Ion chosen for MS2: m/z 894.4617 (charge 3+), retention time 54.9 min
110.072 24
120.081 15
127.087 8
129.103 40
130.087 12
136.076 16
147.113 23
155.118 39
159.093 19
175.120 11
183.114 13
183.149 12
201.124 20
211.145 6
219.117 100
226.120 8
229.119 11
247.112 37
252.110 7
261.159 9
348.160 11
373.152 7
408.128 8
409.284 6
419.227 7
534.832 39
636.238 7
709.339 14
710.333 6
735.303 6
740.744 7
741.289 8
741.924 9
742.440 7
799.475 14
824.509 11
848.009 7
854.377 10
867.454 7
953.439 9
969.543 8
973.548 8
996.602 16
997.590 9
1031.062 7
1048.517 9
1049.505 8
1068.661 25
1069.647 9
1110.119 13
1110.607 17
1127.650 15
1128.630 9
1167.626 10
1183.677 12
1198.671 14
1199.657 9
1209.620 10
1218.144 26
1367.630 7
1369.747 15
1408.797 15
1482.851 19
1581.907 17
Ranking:
1. M[+15.9949]VTDGTDNHLVLWDLRPLGLTGNK, high
Molecular formula: C117H189N33O37S
Precursor error: -0.4 ppm
Matched intensity: 61%
Bond coverage: 15 of 23
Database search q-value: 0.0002
Stretches of unproven order: M1-V2, G5-T6, N8-H9, L15-R16, P17-L20, T21-G22
Interpreted peaks:
110.07  H immonium
129.10  y1-H2O
130.09  y1-NH3
147.11  y1
159.09  W immonium
183.11  b2-CH4SO
183.15  int PL-CO
201.12  int VT
211.15  int PL
219.12  a2
247.11  b2
252.11  int NH
261.16  y2
348.16  b3
419.23  y4
534.83  y10^2
741.92  y13^2
799.48  y8
848.01  y15^2
973.55  y17^2
1031.06  y18^2
1068.66  y10
1110.12  y20^2
1167.63  y21^2
1183.68  y11
1209.62  y22-NH3^2
1218.14  y22^2
1369.75  y12
1482.85  y13
1581.91  y14
Likely interfering peptide: DIM[+15.9949]EMVAPAGPM[+15.9949]YQAGTLSGNPLAMTAGIHTLKR/4 at m/z 894.44, with y1 175.12, b2 229.12, b5 636.24, b6 735.30, y7 824.51, y9 996.60, y11 1198.67

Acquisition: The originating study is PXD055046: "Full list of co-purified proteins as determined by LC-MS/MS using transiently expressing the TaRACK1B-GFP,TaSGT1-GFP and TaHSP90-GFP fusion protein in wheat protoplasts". This sample is of Triticum aestivum origin. Conditions of this sample: material: protoplasts; genotype: transient expression of TaSGT1-GFP; treatment: bait TaSGT1-GFP; time: 16 h after transfection; extract: immunoprecipitation eluate. Digestion of the proteins employed trypsin. These are HCD spectra.